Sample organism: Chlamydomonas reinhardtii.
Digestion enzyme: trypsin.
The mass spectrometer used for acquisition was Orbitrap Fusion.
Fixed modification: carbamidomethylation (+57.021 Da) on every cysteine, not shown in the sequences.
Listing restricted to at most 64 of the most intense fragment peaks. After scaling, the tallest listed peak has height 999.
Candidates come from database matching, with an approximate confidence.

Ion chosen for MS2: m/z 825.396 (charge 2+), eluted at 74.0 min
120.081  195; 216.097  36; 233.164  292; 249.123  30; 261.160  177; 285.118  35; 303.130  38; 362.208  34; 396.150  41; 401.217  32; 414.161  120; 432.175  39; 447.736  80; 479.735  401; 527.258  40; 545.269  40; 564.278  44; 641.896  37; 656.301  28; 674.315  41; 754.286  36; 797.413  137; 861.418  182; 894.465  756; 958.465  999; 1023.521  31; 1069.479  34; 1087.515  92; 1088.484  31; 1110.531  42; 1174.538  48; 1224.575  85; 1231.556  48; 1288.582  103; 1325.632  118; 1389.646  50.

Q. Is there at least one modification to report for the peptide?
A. Yes, list oxidation on M13.

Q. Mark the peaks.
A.
564.278 y4+
861.418 y7+ +PAE
958.465 y8+ +P
479.735 y8++
1087.515 y9+ +E
1174.538 y10+ +S
1231.556 y11+ +G
1288.582 y12+ +G
1389.646 y13+ +T
261.160 b2+ +LF
362.208 b3+ +T
797.413 y7-CH4SO+
894.465 y8-CH4SO+
447.736 y8-CH4SO++
1069.479 y9-H2O+
1325.632 y13-CH4SO+
401.217 b4-H2O+
545.269 b6-H2O+
674.315 b7-H2O+
233.164 a2+
216.097 internal TGG
249.123 internal FT
303.130 internal TGGS
120.081 Imm-F

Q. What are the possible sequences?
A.
1. LFTGGSEPPAELM(+15.99)ER, probability 0.99

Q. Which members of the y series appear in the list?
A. y4, y7, y8, y9, y10, y11, y12 and y13.

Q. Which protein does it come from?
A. Uncharacterized protein (CHLRE_08g380201v5, A0A2K3DHZ1), residues 542 to 556.

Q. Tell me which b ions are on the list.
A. b2 and b3.

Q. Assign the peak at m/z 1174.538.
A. The ion y10+ accounts for m/z 1174.538: the last 10 residues (SEPPAELMER), charge 1+.